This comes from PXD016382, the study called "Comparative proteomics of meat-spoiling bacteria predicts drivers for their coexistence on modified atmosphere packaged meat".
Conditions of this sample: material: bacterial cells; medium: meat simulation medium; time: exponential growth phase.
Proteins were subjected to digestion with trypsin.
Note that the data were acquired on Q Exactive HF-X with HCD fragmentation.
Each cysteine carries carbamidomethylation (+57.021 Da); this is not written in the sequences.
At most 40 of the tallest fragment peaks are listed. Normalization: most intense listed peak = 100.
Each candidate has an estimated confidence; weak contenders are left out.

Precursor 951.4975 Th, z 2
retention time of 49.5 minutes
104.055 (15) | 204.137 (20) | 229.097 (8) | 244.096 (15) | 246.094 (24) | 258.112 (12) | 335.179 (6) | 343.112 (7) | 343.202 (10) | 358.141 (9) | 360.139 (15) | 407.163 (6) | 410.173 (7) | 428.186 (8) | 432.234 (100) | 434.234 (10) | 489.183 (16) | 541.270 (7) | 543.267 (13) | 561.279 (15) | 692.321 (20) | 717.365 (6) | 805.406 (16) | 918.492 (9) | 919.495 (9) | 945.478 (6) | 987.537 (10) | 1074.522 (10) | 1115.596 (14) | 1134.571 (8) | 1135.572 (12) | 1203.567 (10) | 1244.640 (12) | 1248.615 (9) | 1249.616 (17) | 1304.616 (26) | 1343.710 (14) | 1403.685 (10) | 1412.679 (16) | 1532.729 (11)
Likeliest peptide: ENTTIVEGAGQALNIESR - probable
Precursor mass error: +16.5 ppm
Intensity explained: 14%
Bonds covered: 5 of 17
Source protein: Chaperonin GroEL (groL, A0A1D2LTB7)
Location: 326-343
Organism: Brochothrix thermosphacta
Neutral mass: 1900.980 Da
Order not shown by the fragments: E1-N2, T3-I5, G8-A9, G10-R18
Ion assignments:
244.096 b2
1115.596 y11
1343.710 y13
1244.640 y12
987.537 y9
428.186 b4-H2O
541.270 b5-H2O
Likely co-fragmented peptide: MNNEYNSEIIMEPMGK (2+), giving y2 204.137, b2 246.094, y3 335.179, b3 360.139, y4 432.234, b4 489.183, y5 561.279, y6 692.321, y7 805.406, y8 918.492, y10 1134.571, y11 1248.615